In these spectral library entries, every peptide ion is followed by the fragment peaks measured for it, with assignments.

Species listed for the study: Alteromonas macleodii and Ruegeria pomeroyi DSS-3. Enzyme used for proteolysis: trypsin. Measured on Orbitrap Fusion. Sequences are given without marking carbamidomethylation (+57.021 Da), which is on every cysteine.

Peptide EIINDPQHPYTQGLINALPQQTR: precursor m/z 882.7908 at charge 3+
158.0919 -> 3 = y(1)-NH3
170.1173 -> 2
175.1187 -> 6 = y(1)
186.0869 -> 4 = int(QG)
197.1279 -> 5
199.1795 -> 2
215.1386 -> 34 = a(2)
225.1228 -> 4 = b(2)-H2O
226.1179 -> 8 = int(PQ)
228.1337 -> 10 = int(IN)
230.0769 -> 2 = int(ND)
230.1126 -> 2 = int(TQ)
235.1189 -> 2 = int(HP)
243.1330 -> 23 = b(2)
276.1661 -> 3 = y(2)
287.1351 -> 2 = int(TQG)
299.1709 -> 11 = int(QGL)
315.1707 -> 11 = y(5)++
335.1826 -> 2
338.2062 -> 4 = b(3)-H2O
343.1601 -> 9 = int(IND)
354.1758 -> 4 = int(PQQ)
356.2189 -> 3 = b(3)
363.1761 -> 8 = int(PQH)
371.7122 -> 2 = y(6)++
404.2241 -> 3 = y(3)
532.2849 -> 3 = y(4)
547.2479 -> 2 = int(PYTQG)
564.2525 -> 2
567.2742 -> 4 = b(5)-H2O
585.2863 -> 4 = b(5)
592.2467 -> 3
595.2864 -> 3 = b(10)-H2O++
612.3090 -> 8 = y(5)-NH3
626.2888 -> 2
629.3350 -> 100 = y(5)
660.3266 -> 2
660.8308 -> 2
661.3397 -> 3
677.3335 -> 2
682.8300 -> 2
705.3288 -> 3
725.3896 -> 2 = y(6)-NH3
738.3493 -> 5 = b(13)-H2O++
738.8460 -> 6 = b(13)-NH3++
742.4184 -> 23 = y(6)
747.3518 -> 6 = b(13)++
803.9016 -> 2 = b(14)++
813.4568 -> 19 = y(7)
852.3965 -> 3
900.4456 -> 2
901.4570 -> 3
909.4167 -> 5
909.9788 -> 2 = y(16)-H2O++
910.4725 -> 7 = y(8)-NH3
918.9863 -> 2 = y(16)++
919.4743 -> 3
927.4987 -> 47 = y(8)
930.4489 -> 2
938.4642 -> 4
943.9694 -> 2 = b(17)-H2O++
947.4547 -> 4 = b(8)
952.9760 -> 2 = b(17)++
953.4789 -> 3 = b(17)++ iso1
958.5007 -> 2
1022.5060 -> 4
1023.5252 -> 5
1024.5547 -> 2
1031.5458 -> 6 = y(18)++
1040.5829 -> 21 = y(9)
1051.5590 -> 3
1118.4851 -> 2
1135.5981 -> 2
1137.5485 -> 2
1138.4932 -> 4
1146.0826 -> 3 = y(20)++
1153.6765 -> 2 = y(10)
1194.5995 -> 2
1202.6218 -> 3 = y(21)++
1207.5797 -> 3 = b(10)
1210.6898 -> 7 = y(11)
1250.6266 -> 2
1251.5770 -> 5
1290.6000 -> 2 = b(11)-H2O
1320.6591 -> 3
1321.6785 -> 3
1338.7410 -> 2 = y(12)
1364.6569 -> 3
1436.6927 -> 2 = b(12)
1475.6910 -> 5 = b(13)-H2O
1476.6876 -> 5 = b(13)-NH3
1477.7117 -> 3
1493.6992 -> 4 = b(13)
1588.7793 -> 3 = b(14)-H2O
1589.7615 -> 3 = b(14)-NH3
1606.7903 -> 5 = b(14)
1682.9016 -> 2 = y(15)-NH3
1683.8622 -> 2
1699.9119 -> 11 = y(15)
1702.8889 -> 2
Conf.: near certain

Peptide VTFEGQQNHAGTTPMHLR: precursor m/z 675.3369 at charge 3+
155.1174 -> 5
171.0763 -> 4
173.1279 -> 48 = a(2)
175.0896 -> 54
175.1186 -> 53 = y(1)
183.1124 -> 8 = b(2)-H2O
185.0918 -> 7
185.1646 -> 16
186.0888 -> 6
189.0863 -> 7
201.1229 -> 33 = b(2)
203.0844 -> 95
210.0253 -> 5
216.1339 -> 16
217.0808 -> 7
219.1486 -> 5
221.1274 -> 29
233.0948 -> 22
233.1642 -> 5
246.1809 -> 15
247.1434 -> 26
249.1226 -> 30
257.1304 -> 6
261.0899 -> 35
261.1579 -> 7
262.1232 -> 6
262.1502 -> 51
263.0849 -> 4
277.1173 -> 17
288.2004 -> 5 = y(2)
297.1206 -> 5
302.1530 -> 43
313.1859 -> 33
317.2181 -> 18
330.1811 -> 14 = b(3)-H2O
360.2290 -> 27
365.2157 -> 12
374.1718 -> 5
377.1454 -> 5
403.2719 -> 6
417.2480 -> 8
418.2403 -> 4
430.3013 -> 17
431.2643 -> 36
433.2027 -> 5
474.7530 -> 5
488.7382 -> 5
543.2982 -> 28
561.2985 -> 5
566.7980 -> 51
600.8032 -> 12
617.8141 -> 5 = y(11)++
651.3321 -> 22
653.3538 -> 38 = y(5)
671.3885 -> 5
673.3248 -> 6 = y(12)-NH3++
729.4194 -> 26
730.4233 -> 44
732.8643 -> 14
754.4055 -> 6 = y(6)
755.3992 -> 5
765.8666 -> 7 = y(14)-NH3++
766.3663 -> 16
774.3771 -> 49 = y(14)++
776.8615 -> 14
806.3825 -> 6
806.9041 -> 6
820.4099 -> 81
822.4025 -> 23
829.8948 -> 6 = y(15)-H2O++
830.3903 -> 22 = y(15)-NH3++
838.9021 -> 20 = y(15)++
839.3986 -> 34 = y(15)++ iso1
841.3544 -> 6
841.9186 -> 6
844.4623 -> 5
845.4521 -> 13
849.2324 -> 25
877.4347 -> 5
879.4221 -> 7
903.9249 -> 12 = y(16)-NH3++
912.4573 -> 54 = y(8)
912.9335 -> 27
936.2647 -> 100
936.4426 -> 5
954.4414 -> 7 = y(17)-NH3++
955.4738 -> 5
962.9639 -> 14 = y(17)++
974.4982 -> 15
976.4708 -> 31
983.5062 -> 26 = y(9)
1005.9996 -> 5
1036.5383 -> 6
1049.3477 -> 63
1087.5870 -> 16
1120.5541 -> 14 = y(10)
1132.6000 -> 5
1148.3993 -> 29
1149.4198 -> 20
1234.5861 -> 7
Conf.: very likely